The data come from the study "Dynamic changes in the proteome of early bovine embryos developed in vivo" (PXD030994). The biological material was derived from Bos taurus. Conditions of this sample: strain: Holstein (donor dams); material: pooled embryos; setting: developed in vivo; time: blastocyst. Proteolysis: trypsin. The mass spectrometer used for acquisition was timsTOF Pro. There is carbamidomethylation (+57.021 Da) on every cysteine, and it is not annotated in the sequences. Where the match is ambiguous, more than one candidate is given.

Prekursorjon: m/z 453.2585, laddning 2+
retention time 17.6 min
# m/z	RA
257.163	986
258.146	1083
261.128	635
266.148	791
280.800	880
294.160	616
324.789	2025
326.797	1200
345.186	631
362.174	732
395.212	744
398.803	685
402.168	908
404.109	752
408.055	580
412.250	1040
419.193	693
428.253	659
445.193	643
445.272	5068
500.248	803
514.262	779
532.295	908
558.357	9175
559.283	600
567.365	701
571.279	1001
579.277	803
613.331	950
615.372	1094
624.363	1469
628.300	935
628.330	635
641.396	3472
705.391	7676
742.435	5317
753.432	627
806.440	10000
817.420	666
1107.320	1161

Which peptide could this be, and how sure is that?
#1 VTM(ox)LGIQK, 99%

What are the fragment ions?
445.272 is y4, 558.357 is y5, 705.391 is y6, 806.440 is y7, 257.163 is y2-H2O, 258.146 is y2-NH3, 428.253 is y4-NH3, 641.396 is y6-CH4SO, 395.212 is y7-NH3²⁺, 500.248 is b5-H2O, 613.331 is b6-H2O, 261.128 is internal M(ox)L, 362.174 is internal TM(ox)L, 419.193 is internal TM(ox)LG

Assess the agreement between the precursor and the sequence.
The expected m/z is 453.2599, making the error -3.0 ppm.

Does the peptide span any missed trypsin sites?
Missed sites: 0.